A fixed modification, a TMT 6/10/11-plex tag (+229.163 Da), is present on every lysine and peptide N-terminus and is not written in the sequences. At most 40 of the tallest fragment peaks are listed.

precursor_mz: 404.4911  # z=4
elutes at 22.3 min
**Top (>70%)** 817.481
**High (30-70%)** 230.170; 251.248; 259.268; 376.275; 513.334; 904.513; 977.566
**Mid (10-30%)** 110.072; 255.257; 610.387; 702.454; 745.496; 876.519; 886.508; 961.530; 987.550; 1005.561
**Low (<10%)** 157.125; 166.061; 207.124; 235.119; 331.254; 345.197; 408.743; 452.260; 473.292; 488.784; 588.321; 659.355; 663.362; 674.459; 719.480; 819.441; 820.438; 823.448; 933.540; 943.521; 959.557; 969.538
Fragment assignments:
mz,ion
376.275,y1
513.334,y2
610.387,y3
345.197,b1
702.454,b2
817.481,b3
904.513,b4
1005.561,b5
886.508,b4-H2O
987.550,b5-H2O
674.459,a2
876.519,a4
977.566,a5
207.124,int(PH-CO)
235.119,int(PH)
473.292,int(KD)
110.072,imm(H)
230.170,cleaved tag
Peptide: DKDSTPHK
Estimated confidence: confident, 99%
PTMs: only the fixed ones
Monoisotopic mass: 1613.9346 Da
Share of listed intensity explained: 70%
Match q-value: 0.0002
Species: Pisum sativum
Observed mass: 1613.935 Da

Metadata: Organism: Lathyrus oleraceus subsp. oleraceus. The sample: material: seed protein isolate. Digestion protease: trypsin. Instrument: Q Exactive.